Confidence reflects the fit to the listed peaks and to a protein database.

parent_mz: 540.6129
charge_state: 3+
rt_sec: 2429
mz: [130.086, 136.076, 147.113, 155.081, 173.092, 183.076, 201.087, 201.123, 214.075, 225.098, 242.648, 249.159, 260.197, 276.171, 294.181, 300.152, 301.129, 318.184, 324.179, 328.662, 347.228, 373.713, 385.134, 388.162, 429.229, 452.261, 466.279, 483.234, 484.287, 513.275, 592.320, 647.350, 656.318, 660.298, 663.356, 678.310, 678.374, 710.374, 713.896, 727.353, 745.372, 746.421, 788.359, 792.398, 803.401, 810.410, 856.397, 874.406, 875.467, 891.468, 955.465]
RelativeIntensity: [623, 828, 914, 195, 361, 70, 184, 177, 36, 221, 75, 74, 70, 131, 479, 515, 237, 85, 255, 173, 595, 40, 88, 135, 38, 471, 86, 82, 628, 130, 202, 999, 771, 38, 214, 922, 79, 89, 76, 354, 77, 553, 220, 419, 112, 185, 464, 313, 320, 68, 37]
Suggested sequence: EALRM[+15.9949]GAEVYH[+15.9949]ALK
Confidence: low, 45%
Neutral mass: 1618.817 Da
Matched peaks:
  147.113 y1 +K
  260.197 y2 +L
  484.287 y4 +H[+15.9949]A
  242.648 y4²⁺
  647.350 y5 +Y
  324.179 y5²⁺
  746.421 y6 +V
  373.713 y6²⁺
  875.467 y7 +E
  710.374 y12²⁺
  201.087 b2 +EA
  745.372 b7
  874.406 b8 +E
  130.086 y1-NH3
  466.279 y4-H2O
  429.229 y7-H2O²⁺
  678.374 y12-CH4SO²⁺
  183.076 b2-H2O
  452.261 b4-H2O
  300.152 b5-H2O²⁺
  656.318 b6-H2O
  328.662 b6-H2O²⁺
  727.353 b7-H2O
  856.397 b8-H2O
  955.465 b9-H2O
  173.092 a2
  810.410 prec²⁺
  225.098 int H[+15.9949]A
  388.162 int YH[+15.9949]A
  136.076 Imm-Y

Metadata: Digestion: trypsin. The measurements were made on Q Exactive.